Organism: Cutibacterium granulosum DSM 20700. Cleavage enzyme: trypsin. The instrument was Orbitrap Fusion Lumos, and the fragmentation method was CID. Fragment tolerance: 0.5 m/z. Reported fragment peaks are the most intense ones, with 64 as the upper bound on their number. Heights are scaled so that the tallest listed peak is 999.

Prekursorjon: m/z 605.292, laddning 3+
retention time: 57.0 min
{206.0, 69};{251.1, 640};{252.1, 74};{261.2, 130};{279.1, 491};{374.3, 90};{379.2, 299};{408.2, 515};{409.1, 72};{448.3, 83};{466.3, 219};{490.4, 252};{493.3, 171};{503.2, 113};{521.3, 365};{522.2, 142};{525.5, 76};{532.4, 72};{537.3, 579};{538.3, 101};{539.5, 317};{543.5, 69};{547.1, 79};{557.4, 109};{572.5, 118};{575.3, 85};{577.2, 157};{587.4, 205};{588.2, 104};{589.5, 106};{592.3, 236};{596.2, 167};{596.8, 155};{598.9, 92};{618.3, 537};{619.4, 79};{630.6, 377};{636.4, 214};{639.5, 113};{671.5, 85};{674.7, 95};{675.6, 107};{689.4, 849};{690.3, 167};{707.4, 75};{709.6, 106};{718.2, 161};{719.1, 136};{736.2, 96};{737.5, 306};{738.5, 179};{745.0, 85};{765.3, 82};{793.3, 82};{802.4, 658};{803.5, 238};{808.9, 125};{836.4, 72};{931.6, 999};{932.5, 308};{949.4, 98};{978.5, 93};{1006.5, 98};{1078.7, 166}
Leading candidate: FC[+57.0215]GAEGIENVTVASGFR
Match confidence: 99%
Lower-ranked matches: none close
PTMs: carbamidomethylation on C2
Molecular formula: C78H120N22O26S
Calculated mass: 1812.8465 Da
Backbone bonds with an ion: 7 of 16
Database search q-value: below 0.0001
Species: Cutibacterium granulosum
Marked peaks:
  379.2 y3
  408.2 a4
  448.3 y4-H2O
  466.3 y4
  537.3 y5
  538.3 y5 M+1
  539.5 b10(2+)
  547.1 b5-H2O
  596.8 y11(2+)
  618.3 y6-H2O
  636.4 y6
  639.5 b12(2+)
  707.4 a7
  737.5 y7
  738.5 y7 M+1
  745.0 y15-H2O(2+)
  836.4 y8
  978.5 b9